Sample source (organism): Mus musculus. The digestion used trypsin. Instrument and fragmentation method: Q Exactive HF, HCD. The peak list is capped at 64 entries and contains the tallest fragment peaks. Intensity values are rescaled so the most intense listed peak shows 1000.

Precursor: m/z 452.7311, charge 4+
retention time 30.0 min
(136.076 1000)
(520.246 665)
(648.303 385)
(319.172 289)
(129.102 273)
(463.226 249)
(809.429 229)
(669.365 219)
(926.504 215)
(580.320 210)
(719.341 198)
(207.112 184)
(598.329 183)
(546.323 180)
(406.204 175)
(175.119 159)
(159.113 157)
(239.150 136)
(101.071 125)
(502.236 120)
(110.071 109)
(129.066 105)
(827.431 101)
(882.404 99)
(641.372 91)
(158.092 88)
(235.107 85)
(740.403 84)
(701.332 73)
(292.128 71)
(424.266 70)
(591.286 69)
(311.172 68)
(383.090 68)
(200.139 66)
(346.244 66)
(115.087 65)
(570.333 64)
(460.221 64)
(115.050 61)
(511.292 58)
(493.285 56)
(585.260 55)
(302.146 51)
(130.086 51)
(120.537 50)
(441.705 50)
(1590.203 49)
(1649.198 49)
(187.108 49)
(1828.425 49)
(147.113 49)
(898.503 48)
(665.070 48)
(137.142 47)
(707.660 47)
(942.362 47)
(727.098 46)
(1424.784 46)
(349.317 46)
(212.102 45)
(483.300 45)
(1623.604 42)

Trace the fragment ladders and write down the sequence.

The precursor sits at m/z 452.7311 with charge 4+, so the neutral mass is 1806.895 Da.

y series | from C-terminus | start H2O + H+ (19.018):
y1 175.119: +156.101 = R
y3 319.172: +144.053 = a gap that may be G + S (this step gives no order)
y4 406.204: +87.032 = S
y5 463.226: +57.022 = G
y6 520.246: +57.020 = G
y7 591.286: +71.040 = A
y8 648.303: +57.017 = G
y9 719.341: +71.038 = A
y10 882.404: +163.063 = Y
Whole peptide (MH+) minus the last y ion: 925.50 = residues not identified by this step

We read the b series from the N-terminus, starting from a proton (1.007):
b(n) 424.266: +423.259 = residues not identified by this step
b(n) 511.292: +87.026 = S
b(n) 598.329: +87.037 = S
b(n) 669.365: +71.036 = A
b(n) 740.403: +71.038 = A
b(n) 827.431: +87.028 = S
b(n) 926.504: +99.073 = V

Together the steps give <423.259>SSAASVYAGAGGS<144.053>R, with each open stretch written as its mass.

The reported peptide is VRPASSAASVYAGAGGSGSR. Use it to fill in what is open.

423.259 = VRPA (calculated 423.259)
144.053 = GS (calculated 144.053)
Whole peptide: calculated 1806.897 Da, measured 1806.895.

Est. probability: 99%
Fragment matches: {"136.076": "imm(Y)", "520.246": "y6", "648.303": "y8", "319.172": "y3", "463.226": "y5", "809.429": "b9-H2O", "669.365": "b7", "926.504": "b10", "580.320": "b6-H2O", "719.341": "y9", "207.112": "internal-YA-CO", "598.329": "b6", "406.204": "y4", "175.119": "y1", "159.113": "internal-SV-CO", "239.150": "b2-NH3", "101.071": "internal-AG-CO", "502.236": "y6-H2O", "129.066": "internal-AG", "827.431": "b9", "882.404": "y10", "641.372": "a7", "158.092": "y1-NH3", "235.107": "internal-YA", "740.403": "b8", "701.332": "y9-H2O", "292.128": "internal-YAG", "424.266": "b4", "591.286": "y7", "570.333": "a6", "115.050": "internal-GG", "511.292": "b5", "493.285": "b5-H2O", "302.146": "y3-NH3", "441.705": "y10²⁺", "187.108": "internal-SV", "898.503": "a10", "483.300": "a5"}